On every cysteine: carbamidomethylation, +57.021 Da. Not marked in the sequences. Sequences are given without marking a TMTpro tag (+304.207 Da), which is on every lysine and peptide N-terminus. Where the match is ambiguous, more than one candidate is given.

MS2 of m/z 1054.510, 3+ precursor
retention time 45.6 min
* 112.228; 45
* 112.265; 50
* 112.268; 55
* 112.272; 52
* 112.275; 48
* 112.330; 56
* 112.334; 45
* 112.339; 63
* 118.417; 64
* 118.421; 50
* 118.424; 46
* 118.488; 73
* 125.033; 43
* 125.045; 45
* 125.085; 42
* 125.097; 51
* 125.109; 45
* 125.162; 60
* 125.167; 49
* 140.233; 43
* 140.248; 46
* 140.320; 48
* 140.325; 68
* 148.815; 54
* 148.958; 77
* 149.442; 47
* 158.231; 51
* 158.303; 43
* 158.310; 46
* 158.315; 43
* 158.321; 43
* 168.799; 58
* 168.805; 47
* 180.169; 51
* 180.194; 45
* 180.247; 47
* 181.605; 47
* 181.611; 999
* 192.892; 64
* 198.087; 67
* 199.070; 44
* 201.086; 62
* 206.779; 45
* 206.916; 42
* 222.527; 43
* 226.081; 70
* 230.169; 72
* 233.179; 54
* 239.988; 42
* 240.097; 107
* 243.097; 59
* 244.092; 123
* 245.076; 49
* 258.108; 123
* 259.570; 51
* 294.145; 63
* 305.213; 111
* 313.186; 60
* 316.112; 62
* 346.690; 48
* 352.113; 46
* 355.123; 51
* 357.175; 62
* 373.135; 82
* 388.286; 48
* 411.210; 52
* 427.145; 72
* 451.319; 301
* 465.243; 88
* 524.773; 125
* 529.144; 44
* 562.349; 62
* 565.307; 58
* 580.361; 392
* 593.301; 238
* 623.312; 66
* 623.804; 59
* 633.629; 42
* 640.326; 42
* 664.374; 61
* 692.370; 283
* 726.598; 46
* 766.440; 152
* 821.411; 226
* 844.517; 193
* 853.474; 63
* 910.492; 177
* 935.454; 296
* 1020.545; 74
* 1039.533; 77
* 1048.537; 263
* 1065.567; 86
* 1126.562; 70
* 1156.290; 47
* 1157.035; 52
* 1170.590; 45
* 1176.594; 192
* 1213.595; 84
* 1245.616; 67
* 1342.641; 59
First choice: CQVENLQSLQDEAESSEGSWEK
Certainty: 99%
Mods: only the fixed ones
Chemical formula: C120[13C]14H211N31[15N]4O50S
Theoretical neutral mass: 3160.5116 Da
Share of listed intensity explained: 41%
Bond coverage: 16 of 21
Organism: Homo sapiens
Measured neutral mass: 3160.508 Da
Residues whose order the peaks leave open: S8-A13
Peak assignments: 305.213: tag ion; 316.112: int DEA; 355.123: int QDE-H2O; 357.175: int QVE; 373.135: int QDE; 451.319: y_1; 465.243: b_1; 562.349: y_2-H2O; 565.307: a_2; 580.361: y_2; 593.301: b_2; 664.374: a_3; 692.370: b_3; 766.440: y_3; 821.411: b_4; 853.474: y_4; 910.492: y_5; 935.454: b_5; 1020.545: a_6; 1039.533: y_6; 1048.537: b_6; 1126.562: y_7; 1176.594: b_7; 1213.595: y_8; 1245.616: b_8-H2O; 1342.641: y_9

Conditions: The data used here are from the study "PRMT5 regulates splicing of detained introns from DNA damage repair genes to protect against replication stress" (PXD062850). Taxonomy: Homo sapiens. Sample details: material: Merkel cell carcinoma cells. Protein cleavage by trypsin. Instrument used: Orbitrap Eclipse. Fragmentation used: HCD.